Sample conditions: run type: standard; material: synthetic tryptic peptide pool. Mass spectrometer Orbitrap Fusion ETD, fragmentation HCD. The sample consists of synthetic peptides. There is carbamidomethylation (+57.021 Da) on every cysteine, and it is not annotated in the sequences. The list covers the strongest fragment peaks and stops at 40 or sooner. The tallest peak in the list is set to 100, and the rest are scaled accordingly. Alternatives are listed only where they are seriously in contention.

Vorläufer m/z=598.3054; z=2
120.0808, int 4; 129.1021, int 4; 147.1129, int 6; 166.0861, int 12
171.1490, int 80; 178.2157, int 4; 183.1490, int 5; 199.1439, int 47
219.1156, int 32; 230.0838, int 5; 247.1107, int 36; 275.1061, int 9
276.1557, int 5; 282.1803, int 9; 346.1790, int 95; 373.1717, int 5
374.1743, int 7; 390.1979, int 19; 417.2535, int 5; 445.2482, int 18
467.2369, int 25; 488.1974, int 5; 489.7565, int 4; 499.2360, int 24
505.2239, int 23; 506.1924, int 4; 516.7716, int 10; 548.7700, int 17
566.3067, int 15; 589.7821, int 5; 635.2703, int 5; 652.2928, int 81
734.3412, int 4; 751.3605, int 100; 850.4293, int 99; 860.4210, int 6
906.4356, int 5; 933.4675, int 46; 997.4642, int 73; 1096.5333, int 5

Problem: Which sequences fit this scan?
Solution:
1. VVM[+15.9949]VVFDNEK (99%)

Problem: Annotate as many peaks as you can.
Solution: 751.3605 [y6], 850.4293 [y7], 346.1790 [b3], 652.2928 [y5], 171.1490 [a2], 997.4642 [y8], 199.1439 [b2], 933.4675 [y8-CH4SO], 247.1107 [VM[+15.9949] internal], 219.1156 [VM[+15.9949]-CO internal], 467.2369 [y8-CH4SO^2], 499.2360 [y8^2], 505.2239 [y4], 390.1979 [y3], 445.2482 [b4], 548.7700 [y9^2], 566.3067 [prec-CH4SO^2], 516.7716 [y9-CH4SO^2], 282.1803 [b3-CH4SO], 147.1129 [y1], 373.1717 [y3-NH3], 1096.5333 [y9], 417.2535 [a4], 488.1974 [y4-NH3], 276.1557 [y2], 635.2703 [y5-NH3], 734.3412 [y6-NH3], 129.1021 [y1-H2O], 506.1924 [FDNE internal], 120.0808 [immonium F]

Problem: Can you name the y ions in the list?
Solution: y1, y2, y3, y4, y5, y6, y7, y8 and y9.

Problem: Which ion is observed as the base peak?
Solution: The peak at m/z 751.3605 is y6: the last 6 residues (VFDNEK), charge 1+.

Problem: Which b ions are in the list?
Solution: b2, b3 and b4.

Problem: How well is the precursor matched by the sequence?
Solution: The computed m/z is 598.3050; the error is therefore +0.7 ppm.